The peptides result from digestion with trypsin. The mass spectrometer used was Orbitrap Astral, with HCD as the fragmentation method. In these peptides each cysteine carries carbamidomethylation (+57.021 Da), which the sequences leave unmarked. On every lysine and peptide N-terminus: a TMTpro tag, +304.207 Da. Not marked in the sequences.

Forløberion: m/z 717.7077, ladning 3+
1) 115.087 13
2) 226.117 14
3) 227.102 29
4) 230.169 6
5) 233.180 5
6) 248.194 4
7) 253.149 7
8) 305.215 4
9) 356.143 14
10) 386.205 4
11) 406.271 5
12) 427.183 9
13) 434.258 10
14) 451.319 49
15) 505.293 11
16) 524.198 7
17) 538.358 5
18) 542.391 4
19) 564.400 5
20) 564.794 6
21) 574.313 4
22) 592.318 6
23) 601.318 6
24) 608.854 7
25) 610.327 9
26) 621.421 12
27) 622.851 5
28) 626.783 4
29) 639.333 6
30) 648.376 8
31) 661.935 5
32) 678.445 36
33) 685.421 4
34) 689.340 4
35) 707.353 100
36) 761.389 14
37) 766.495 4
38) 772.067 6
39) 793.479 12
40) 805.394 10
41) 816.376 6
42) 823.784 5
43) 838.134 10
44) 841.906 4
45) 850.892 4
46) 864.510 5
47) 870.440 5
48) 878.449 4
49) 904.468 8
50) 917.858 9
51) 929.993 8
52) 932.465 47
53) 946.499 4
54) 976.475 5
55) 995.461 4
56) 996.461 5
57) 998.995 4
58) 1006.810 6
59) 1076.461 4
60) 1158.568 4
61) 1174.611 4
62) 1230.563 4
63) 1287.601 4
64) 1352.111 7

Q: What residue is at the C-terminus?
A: Lysine (K)

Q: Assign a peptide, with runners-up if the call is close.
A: EASDPQPEEADGGLK (confidence 99%)

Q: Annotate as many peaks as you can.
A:
int. PQ 226.117
int. PE 227.102
intact tag 305.215
int. PEE 356.143
int. PEEA 427.183
b1+ 434.258
y1+ 451.319
b2+ 505.293
y2+ 564.400
b3-H2O+ 574.313
b3+ 592.318
y9-H2O++ 601.318
y9++ 610.327
y3+ 621.421
y4+ 678.445
b4-H2O+ 689.340
b4+ 707.353
y5+ 793.479
y6+ 864.510
a6+ 904.468
b6+ 932.465
b8+ 1158.568
b9+ 1287.601

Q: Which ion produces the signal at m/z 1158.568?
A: Ion: b8+. m/z: 1158.568. Corresponds to the first 8 residues (EASDPQPE), charge 1+.

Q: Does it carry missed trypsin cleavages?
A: Zero missed sites.

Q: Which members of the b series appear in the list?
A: b1, b2, b3, b4, b6, b8 and b9.